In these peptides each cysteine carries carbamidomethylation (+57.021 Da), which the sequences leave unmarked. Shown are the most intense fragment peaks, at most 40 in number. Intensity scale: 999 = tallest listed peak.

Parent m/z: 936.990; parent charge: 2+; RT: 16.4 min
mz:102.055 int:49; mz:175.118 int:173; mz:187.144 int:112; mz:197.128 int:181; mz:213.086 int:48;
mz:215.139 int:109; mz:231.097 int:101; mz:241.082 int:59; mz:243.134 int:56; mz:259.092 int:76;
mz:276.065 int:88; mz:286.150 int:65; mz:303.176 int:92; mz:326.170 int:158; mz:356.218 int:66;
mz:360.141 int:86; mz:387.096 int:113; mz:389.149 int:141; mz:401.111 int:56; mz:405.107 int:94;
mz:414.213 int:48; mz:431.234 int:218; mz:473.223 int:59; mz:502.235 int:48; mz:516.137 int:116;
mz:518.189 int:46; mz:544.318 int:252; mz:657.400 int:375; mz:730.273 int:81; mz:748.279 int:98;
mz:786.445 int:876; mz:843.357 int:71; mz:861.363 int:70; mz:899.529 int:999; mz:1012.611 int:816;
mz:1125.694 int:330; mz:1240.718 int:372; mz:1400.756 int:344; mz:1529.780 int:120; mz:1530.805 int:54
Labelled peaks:
- 175.118: y1
- 303.176: y2
- 431.234: y3
- 544.318: y4
- 657.400: y5
- 786.445: y6
- 899.529: y7
- 1012.611: y8
- 1125.694: y9
- 1240.718: y10
- 1400.756: y11
- 1529.780: y12
- 215.139: b2
- 473.223: b4
- 748.279: b6
- 861.363: b7
- 286.150: y2-NH3
- 414.213: y3-NH3
- 197.128: b2-H2O
- 326.170: b3-H2O
- 730.273: b6-H2O
- 843.357: b7-H2O
- 187.144: a2
- 213.086: int. TE-H2O
- 231.097: int. TE
- 241.082: int. EE-H2O
- 243.134: int. IE
- 259.092: int. EE
- 276.065: int. CD
- 356.218: int. LIE
- 360.141: int. TEE
- 387.096: int. ECD-H2O
- 389.149: int. CDL
- 405.107: int. ECD
- 502.235: int. CDLL
- 518.189: int. ECDL
- 102.055: Imm-E
Peptide: LTEECDLLIEIIQQR
Certainty: very high, 99%
PTMs: only the fixed ones; Formula: C80H137N21O28S; Intensity explained: 97%; Bonds covered: 13 of 14; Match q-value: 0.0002; Stretches of unproven order: L1-T2

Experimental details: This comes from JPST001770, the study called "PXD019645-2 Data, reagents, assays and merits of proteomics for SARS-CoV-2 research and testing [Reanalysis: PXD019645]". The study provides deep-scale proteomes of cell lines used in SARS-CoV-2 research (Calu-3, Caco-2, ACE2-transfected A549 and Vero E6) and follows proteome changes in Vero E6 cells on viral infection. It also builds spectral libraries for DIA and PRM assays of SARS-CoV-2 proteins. The protease used was trypsin. Instrument used: Orbitrap Fusion Lumos.